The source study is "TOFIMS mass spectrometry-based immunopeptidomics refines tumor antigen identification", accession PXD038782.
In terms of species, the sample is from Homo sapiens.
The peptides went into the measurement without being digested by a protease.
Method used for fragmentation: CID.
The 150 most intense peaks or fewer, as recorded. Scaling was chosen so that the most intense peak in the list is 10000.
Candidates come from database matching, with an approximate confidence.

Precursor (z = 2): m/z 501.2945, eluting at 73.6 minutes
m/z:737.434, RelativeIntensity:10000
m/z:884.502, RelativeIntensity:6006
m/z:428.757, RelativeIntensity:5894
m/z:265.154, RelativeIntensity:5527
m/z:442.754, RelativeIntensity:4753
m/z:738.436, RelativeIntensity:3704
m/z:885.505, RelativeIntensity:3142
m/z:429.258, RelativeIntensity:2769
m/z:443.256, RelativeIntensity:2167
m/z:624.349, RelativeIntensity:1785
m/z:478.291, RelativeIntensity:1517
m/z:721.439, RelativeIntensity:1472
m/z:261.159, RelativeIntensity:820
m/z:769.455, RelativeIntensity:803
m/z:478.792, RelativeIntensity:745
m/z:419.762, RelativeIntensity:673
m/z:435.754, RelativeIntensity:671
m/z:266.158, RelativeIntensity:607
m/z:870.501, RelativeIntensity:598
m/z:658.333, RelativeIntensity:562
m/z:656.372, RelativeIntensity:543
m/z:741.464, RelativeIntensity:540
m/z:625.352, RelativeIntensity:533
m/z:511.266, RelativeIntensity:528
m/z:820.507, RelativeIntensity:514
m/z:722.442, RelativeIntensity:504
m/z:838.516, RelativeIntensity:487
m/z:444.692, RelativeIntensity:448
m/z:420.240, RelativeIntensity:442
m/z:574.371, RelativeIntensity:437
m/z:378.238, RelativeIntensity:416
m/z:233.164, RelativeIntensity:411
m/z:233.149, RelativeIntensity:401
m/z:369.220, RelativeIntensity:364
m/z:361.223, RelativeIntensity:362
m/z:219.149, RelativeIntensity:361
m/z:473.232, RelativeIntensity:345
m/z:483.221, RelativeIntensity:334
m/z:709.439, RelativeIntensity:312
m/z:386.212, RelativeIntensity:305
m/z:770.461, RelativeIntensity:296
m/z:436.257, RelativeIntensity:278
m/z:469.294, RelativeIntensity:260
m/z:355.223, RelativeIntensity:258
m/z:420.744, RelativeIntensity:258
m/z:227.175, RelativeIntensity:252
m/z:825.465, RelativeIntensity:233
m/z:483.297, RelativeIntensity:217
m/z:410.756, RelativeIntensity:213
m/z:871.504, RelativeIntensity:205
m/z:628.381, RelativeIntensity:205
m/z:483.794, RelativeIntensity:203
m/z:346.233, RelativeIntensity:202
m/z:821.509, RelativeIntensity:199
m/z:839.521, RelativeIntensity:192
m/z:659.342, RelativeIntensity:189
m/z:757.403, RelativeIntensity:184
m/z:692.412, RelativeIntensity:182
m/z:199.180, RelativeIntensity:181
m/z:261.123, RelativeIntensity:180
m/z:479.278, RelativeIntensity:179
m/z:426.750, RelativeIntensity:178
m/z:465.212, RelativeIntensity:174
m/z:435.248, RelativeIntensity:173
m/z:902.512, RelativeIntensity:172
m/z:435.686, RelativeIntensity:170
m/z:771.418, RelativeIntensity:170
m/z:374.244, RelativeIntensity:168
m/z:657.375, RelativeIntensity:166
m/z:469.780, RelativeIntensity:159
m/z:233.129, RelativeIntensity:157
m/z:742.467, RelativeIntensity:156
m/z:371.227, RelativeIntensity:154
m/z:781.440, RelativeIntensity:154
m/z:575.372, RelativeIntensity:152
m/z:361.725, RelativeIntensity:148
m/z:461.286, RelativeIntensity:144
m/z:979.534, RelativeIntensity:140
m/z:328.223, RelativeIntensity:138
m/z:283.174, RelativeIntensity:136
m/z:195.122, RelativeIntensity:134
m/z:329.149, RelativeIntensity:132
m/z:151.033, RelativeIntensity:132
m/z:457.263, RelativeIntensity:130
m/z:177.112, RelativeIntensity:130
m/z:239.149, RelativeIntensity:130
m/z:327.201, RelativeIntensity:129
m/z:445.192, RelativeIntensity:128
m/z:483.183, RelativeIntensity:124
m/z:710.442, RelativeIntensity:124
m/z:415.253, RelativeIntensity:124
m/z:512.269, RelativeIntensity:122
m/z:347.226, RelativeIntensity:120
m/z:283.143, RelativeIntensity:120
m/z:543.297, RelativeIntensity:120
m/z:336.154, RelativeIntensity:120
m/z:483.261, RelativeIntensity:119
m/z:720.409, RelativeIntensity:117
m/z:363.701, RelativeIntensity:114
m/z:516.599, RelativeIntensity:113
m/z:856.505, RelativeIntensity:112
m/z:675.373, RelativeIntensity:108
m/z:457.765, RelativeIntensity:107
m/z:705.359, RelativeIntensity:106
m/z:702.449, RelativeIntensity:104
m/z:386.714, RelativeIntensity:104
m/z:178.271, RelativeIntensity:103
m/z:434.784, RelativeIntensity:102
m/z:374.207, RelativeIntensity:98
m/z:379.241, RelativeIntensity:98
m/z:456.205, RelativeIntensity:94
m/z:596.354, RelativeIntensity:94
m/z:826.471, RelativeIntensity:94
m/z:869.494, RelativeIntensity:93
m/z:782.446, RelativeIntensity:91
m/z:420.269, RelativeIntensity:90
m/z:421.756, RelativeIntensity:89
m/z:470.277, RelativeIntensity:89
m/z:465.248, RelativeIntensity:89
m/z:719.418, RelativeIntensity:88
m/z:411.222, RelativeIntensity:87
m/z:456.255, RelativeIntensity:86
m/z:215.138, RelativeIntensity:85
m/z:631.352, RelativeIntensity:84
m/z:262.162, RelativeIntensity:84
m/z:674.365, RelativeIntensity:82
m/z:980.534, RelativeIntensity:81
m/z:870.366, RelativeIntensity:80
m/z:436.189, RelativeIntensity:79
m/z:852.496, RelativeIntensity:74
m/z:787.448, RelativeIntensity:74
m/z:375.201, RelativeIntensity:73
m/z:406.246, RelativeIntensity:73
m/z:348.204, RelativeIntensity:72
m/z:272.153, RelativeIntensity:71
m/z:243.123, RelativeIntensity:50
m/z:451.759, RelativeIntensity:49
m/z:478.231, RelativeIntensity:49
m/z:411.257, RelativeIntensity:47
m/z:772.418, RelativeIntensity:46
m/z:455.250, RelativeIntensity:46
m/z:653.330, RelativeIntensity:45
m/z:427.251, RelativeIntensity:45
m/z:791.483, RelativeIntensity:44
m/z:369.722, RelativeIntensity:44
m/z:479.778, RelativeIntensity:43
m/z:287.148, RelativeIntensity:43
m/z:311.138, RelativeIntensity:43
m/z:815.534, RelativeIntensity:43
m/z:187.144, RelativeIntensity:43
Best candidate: YPLHILFV, 99%
Mods: none
Share of listed intensity explained: 62%
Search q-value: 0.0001
Protein match: AP-1 complex subunit beta-1 (AP1B1, Q10567)
Stretches of unproven order: none
Peak identities: 737.434 b6, 884.502 b7, 265.154 y2, 442.754 b7^2, 738.436 b6 iso1, 885.505 b7 iso1, 443.256 b7^2 iso1, 624.349 b5, 721.439 int(PLHILF), 261.159 int(LF), 419.762 y7^2, 266.158 y2 iso1, 741.464 y6, 625.352 b5 iso1, 511.266 b4, 722.442 int(PLHILF) iso1, 838.516 y7, 574.371 int(PLHIL), 378.238 y3, 233.164 int(LF-CO), 369.220 b6^2, 709.439 a6, 227.175 int(IL), 628.381 y5, 839.521 y7 iso1, 199.180 int(IL-CO), 261.123 b2, 374.244 int(ILF), 233.129 a2, 742.467 y6 iso1, 575.372 int(PLHIL) iso1, 461.286 int(PLHI), 710.442 a6 iso1, 512.269 b4 iso1, 856.505 a7, 374.207 b3, 379.241 y3 iso1, 596.354 a5, 719.418 b6-H2O, 262.162 int(LF) iso1, 348.204 int(PLH), 369.722 b6^2 iso1
Likely co-fragmented peptide: DALRSILTI (2+, m/z 501.30): 233.149 y2, 346.233 y3, 456.255 b4, 656.372 b6, 702.449 y6, 769.455 b7, 815.534 y7, 870.501 b8